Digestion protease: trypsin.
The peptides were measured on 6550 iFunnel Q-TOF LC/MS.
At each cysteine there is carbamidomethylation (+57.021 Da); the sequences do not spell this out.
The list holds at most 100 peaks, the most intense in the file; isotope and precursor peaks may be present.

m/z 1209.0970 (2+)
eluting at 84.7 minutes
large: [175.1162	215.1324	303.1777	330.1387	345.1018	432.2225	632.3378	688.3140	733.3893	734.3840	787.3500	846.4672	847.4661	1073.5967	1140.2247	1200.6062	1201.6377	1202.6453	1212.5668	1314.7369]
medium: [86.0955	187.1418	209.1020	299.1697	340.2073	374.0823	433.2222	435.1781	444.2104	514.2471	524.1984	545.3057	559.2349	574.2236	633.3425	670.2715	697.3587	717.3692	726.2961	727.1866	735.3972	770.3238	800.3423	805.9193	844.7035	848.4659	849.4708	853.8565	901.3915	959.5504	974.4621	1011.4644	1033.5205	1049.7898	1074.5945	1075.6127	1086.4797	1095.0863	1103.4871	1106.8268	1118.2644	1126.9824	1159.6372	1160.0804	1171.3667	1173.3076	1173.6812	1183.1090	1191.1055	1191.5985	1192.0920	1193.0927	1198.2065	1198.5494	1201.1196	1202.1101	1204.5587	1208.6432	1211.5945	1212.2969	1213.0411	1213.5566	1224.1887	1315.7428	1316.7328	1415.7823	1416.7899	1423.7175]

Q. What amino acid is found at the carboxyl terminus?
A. Arginine [R].

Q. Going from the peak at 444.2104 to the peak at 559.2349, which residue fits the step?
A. The residue matching the gap of 115.0245 is aspartate (D), residue mass 115.0269.

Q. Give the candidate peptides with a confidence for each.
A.
1. TLNDDEVNTTLQNILTSLEQR (secure, 99%)

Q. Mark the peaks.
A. 175.1162 = y1, 303.1777 = y2, 432.2225 = y3, 545.3057 = y4, 632.3378 = y5, 733.3893 = y6, 846.4672 = y7, 959.5504 = y8, 1073.5967 = y9, 1201.6377 = y10, 1314.7369 = y11, 1415.7823 = y12, 444.2104 = b4, 559.2349 = b5, 787.3500 = b7, 901.3915 = b8, 1103.4871 = b10, 670.2715 = b6-H2O, 770.3238 = b7-NH3, 1198.5494 = b11-H2O, 187.1418 = a2, 1200.6062 = prec-NH3++, 345.1018 = internal NDD, 86.0955 = immonium L/I, 433.2222 = y3 isotope, 633.3425 = y5 isotope, 847.4661 = y7 isotope, 848.4659 = y7 2nd isotope, 849.4708 = y7 3rd isotope, 1074.5945 = y9 isotope, 1202.6453 = y10 isotope, 1315.7428 = y11 isotope, 1416.7899 = y12 isotope

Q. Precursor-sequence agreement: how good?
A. The m/z should be 1209.1114 in theory, so the error is -11.9 ppm.

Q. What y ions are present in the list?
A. y1, y2, y3, y4, y5, y6, y7, y8, y9, y10, y11 and y12.